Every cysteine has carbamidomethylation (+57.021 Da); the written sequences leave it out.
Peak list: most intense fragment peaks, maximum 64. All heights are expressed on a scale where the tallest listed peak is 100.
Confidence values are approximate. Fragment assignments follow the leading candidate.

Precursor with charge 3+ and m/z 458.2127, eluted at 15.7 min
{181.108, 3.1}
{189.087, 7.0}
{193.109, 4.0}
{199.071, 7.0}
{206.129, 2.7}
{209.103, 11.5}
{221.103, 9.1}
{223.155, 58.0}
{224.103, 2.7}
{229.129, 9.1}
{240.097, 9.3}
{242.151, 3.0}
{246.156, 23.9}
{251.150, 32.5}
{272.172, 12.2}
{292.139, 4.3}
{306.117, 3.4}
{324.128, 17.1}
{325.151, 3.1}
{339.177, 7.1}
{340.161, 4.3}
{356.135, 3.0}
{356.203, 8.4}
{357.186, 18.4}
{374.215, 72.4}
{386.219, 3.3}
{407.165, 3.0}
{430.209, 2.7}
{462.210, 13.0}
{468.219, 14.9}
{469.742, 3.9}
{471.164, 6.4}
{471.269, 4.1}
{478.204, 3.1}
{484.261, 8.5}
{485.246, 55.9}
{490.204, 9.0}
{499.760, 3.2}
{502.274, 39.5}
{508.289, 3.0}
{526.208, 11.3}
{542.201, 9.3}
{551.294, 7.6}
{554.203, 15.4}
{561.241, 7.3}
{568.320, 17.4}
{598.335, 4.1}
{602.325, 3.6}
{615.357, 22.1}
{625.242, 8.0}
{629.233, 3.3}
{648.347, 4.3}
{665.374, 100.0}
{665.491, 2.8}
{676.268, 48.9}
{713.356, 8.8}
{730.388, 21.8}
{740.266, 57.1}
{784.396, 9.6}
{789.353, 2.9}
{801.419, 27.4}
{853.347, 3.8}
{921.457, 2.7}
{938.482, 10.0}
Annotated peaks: y3 at 374.215 | b7-H2O at 740.266 | y4-NH3 at 485.246 | y4 at 502.274 | y7 at 801.419 | y2 at 246.156 | y5 at 615.357 | y6 at 730.388 | y3-NH3 at 357.186 | int. HAD at 324.128 | b5-H2O at 554.203 | int. HA at 209.103 | y8 at 938.482 | y7-NH3 at 784.396 | y2-NH3 at 229.129 | y6-NH3 at 713.356 | y4-H2O at 484.261 | y3-H2O at 356.203 | b6-H2O at 625.242 | a2 at 189.087 | b2-H2O at 199.071 | int. M[Oxidation]HAD at 471.164 | y5-NH3 at 598.335 | y8^2 at 469.742 | b8-H2O at 853.347 | int. HA-CO at 181.108 | int. LQ at 242.151 | y8-NH3 at 921.457
What it could be:
1) ESAM[Oxidation]HADLQQAR, probability 0.99
Mods: oxidation on M4
Molecular formula: C54H89N19O21S
Calculated monoisotopic mass: 1371.6201 Da
Error: -2.8 ppm
Share of listed intensity explained: 53%
Backbone bonds with an ion: 7 of 11
Protein's organism: Leishmania mexicana
Residues the ladder does not order: E1-M4, A11-R12

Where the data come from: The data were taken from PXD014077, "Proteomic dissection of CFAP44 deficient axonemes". Species: Leishmania mexicana MHOM/GT/2001/U1103. Experimental condition: strain: MHOM/GT/2001/U1103 Cas9 T7; material: flagellar skeletons (axonemes) of promastigotes; genotype: parental (Cas9 T7); extract: detergent- and salt-insoluble flagellar skeleton fraction. Protein digestion was performed with trypsin. Acquisition: HCD on Q Exactive.